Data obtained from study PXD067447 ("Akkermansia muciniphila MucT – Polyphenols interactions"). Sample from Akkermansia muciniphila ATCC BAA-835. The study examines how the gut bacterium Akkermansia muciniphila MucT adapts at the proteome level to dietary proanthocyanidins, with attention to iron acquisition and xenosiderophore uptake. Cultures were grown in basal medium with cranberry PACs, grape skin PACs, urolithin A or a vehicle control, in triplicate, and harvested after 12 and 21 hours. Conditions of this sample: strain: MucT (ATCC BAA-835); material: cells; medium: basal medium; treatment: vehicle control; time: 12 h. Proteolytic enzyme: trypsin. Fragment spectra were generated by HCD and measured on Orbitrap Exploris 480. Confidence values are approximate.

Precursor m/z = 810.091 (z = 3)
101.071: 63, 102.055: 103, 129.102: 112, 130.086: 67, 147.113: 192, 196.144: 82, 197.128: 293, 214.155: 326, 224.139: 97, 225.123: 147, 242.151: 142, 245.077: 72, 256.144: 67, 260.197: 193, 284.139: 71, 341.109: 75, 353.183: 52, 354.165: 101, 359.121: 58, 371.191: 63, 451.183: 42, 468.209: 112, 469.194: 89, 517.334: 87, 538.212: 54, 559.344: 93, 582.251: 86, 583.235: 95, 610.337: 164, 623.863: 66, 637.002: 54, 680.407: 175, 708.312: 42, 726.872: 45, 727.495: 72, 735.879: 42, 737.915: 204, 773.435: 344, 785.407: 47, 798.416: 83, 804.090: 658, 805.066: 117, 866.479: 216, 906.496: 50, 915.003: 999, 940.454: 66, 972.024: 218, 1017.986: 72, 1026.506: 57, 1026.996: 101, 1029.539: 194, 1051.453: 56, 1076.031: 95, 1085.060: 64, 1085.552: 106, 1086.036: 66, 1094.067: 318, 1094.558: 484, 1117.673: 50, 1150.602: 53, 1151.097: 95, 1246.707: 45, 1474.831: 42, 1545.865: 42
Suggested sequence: QLEDNPWADIESRFPIGTVIK
Certainty: 0.99
Lower-ranked matches: none
Mods: none | Elemental formula: C110H170N28O34 | Share of listed intensity explained: 79% | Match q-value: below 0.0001 | Source protein: 30S ribosomal protein S1 (Amuc_0247, B2UME1) | Residues: 342-362
Annotation:
147.113,y1
260.197,y2
517.334,y5
1117.673,y10
559.344,y10 2+
1246.707,y11
623.863,y11 2+
680.407,y12 2+
1474.831,y13
737.915,y13 2+
1545.865,y14
773.435,y14 2+
866.479,y15 2+
915.003,y16 2+
972.024,y17 2+
1029.539,y18 2+
1094.067,y19 2+
1150.602,y20 2+
242.151,b2
371.191,b3
129.102,y1-H2O
130.086,y1-NH3
906.496,y16-NH3 2+
1085.060,y19-H2O 2+
1085.552,y19-NH3 2+
224.139,b2-H2O
225.123,b2-NH3
353.183,b3-H2O
354.165,b3-NH3
468.209,b4-H2O
469.194,b4-NH3
582.251,b5-H2O
583.235,b5-NH3
1051.453,b9-H2O
1026.506,b18-H2O 2+
1026.996,b18-NH3 2+
1076.031,b19-H2O 2+
101.071,a1
214.155,a2
804.090,prec-H2O 3+
245.077,int ED
256.144,int PW-CO
284.139,int PW
341.109,int EDN-H2O
359.121,int EDN
102.055,immonium E
1151.097,y20 2+ 13C